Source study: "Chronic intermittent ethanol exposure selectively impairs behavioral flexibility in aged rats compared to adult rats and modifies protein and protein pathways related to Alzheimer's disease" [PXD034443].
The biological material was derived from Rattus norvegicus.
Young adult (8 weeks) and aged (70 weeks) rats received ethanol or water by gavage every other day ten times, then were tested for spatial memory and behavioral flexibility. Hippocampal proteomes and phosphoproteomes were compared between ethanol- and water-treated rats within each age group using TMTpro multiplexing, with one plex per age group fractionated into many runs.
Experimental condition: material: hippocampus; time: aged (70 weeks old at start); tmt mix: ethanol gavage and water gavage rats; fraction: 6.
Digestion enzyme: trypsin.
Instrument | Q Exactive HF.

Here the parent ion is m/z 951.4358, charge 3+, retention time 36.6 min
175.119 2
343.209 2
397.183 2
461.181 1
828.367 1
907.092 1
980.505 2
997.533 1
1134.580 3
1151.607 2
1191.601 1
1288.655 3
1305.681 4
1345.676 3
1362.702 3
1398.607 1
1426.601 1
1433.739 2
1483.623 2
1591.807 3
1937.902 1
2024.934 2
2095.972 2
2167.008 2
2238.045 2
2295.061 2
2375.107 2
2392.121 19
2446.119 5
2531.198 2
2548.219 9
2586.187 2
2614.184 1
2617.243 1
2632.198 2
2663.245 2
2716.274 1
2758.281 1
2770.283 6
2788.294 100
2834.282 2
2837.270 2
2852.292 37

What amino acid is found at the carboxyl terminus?
Arginine, R.

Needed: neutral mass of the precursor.
It comes to 2851.286 Da, via (m/z − 1.00728) × 3.

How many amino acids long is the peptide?
29 residues long.

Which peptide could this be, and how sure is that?
[+42.0106]-M[+15.9949]DRPGAAASGC[+57.0215]ESAAGPGPGPGASWRPAR
Conf.: 99%

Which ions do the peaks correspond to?
175.119: y1
343.209: y3
397.183: b3-64
461.181: b3
828.367: b8
980.505: y9-17
997.533: y9
1134.580: y11-17
1151.607: y11
1191.601: y12-17
1288.655: y13-17
1305.681: y13
1345.676: y14-17
1362.702: y14
1426.601: b15-64
1433.739: y15
1483.623: b16-64
1591.807: y17
1937.902: y20
2024.934: y21
2095.972: y22
2167.008: y23
2238.045: y24
2295.061: y25
2375.107: y26-17
2392.121: y26
2531.198: y27-17
2548.219: y27
2614.184: b28-64
2663.245: y28
2852.292: precursor

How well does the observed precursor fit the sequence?
The error is -0.8 ppm, given a calculated m/z of 951.4366.

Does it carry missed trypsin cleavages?
Zero.

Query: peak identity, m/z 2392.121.
At m/z 2392.121: y26, corresponding to the last 26 residues (PGAAASGCESAAGPGPGPGASWRPAR), charge 1+.

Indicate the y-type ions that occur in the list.
y1, y3, y9, y11, y13, y14, y15, y17, y20, y21, y22, y23, y24, y25, y26, y27 and y28.